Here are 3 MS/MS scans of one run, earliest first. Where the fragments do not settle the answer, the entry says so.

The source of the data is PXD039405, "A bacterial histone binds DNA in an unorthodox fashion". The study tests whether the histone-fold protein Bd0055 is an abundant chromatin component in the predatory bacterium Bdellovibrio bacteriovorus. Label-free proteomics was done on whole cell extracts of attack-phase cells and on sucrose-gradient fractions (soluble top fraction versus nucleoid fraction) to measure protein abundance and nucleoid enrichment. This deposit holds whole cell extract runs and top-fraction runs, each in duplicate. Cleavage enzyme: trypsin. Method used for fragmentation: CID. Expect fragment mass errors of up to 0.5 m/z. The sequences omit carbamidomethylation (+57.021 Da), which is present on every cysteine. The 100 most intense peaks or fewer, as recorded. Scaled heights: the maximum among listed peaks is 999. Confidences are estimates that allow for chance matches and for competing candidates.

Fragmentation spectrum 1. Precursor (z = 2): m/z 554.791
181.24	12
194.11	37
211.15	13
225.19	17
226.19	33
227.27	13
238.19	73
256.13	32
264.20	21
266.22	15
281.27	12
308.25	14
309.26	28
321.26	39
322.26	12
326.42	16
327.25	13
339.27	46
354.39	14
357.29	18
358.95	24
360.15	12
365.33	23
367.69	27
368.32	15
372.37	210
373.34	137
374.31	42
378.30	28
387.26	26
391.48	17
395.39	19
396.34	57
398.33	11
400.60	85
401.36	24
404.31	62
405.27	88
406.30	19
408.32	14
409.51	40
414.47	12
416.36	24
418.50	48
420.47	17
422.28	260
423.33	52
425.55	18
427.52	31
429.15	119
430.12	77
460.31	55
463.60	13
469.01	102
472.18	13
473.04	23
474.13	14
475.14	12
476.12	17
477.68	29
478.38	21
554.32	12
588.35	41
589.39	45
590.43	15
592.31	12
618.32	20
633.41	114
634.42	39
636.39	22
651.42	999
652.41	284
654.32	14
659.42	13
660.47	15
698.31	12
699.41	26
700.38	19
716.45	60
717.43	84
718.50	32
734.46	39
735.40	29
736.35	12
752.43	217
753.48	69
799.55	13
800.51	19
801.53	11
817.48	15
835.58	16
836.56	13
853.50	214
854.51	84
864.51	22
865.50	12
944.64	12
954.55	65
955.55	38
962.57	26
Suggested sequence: not identified

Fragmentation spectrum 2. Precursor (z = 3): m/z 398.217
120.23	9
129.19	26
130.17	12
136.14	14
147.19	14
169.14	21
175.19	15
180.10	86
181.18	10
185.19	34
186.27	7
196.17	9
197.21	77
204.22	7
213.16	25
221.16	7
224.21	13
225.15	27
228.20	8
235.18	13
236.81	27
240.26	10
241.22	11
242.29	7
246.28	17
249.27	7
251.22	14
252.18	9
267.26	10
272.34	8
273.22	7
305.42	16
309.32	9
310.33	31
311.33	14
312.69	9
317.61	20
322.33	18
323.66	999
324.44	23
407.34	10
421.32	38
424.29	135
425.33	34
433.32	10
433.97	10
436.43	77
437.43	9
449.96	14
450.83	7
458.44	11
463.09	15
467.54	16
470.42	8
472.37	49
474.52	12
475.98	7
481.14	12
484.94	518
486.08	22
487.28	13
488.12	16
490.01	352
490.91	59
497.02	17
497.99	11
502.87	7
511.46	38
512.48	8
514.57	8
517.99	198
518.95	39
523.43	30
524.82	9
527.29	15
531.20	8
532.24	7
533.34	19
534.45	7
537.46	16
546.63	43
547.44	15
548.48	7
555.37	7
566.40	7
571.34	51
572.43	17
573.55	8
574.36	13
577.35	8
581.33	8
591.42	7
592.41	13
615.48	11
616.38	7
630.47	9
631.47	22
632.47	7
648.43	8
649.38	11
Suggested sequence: unknown

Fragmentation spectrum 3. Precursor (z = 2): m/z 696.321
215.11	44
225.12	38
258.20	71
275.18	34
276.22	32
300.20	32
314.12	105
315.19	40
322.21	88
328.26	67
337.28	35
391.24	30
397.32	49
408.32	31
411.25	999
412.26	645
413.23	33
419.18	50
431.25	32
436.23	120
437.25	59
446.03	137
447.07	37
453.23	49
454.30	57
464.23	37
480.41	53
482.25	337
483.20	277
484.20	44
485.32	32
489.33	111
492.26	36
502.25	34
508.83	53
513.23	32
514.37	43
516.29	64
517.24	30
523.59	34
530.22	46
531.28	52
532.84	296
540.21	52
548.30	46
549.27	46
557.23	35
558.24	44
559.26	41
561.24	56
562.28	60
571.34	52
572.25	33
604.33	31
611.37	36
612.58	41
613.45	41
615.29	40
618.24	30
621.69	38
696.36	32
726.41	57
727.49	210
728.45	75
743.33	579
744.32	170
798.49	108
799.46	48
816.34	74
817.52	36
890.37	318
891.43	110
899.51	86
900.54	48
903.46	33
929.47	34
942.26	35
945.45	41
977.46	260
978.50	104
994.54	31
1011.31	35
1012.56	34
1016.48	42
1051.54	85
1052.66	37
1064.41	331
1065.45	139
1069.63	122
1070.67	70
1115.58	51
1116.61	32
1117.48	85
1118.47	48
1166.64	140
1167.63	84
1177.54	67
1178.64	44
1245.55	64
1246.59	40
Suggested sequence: DVLSSFGGGCHQK
Posterior probability: 0.95
Intensity explained: 42% | Organism: Bdellovibrio bacteriovorus | Order not shown by the fragments: D1-V2
Assignments:
mz,ion
215.11,b2
258.20,y2-17
275.18,y2
300.20,a3
328.26,b3
412.26,y3
413.23,y3 iso1
446.03,y8^2
489.33,y9^2
502.25,b5
532.84,y10^2
572.25,y4
743.33,y7
744.32,y7 iso1
890.37,y8
891.43,y8 iso1
977.46,y9
978.50,y9 iso1
1064.41,y10
1065.45,y10 iso1
1117.48,b11
1118.47,b11 iso1
1177.54,y11
1178.64,y11 iso1
1245.55,b12
1246.59,b12 iso1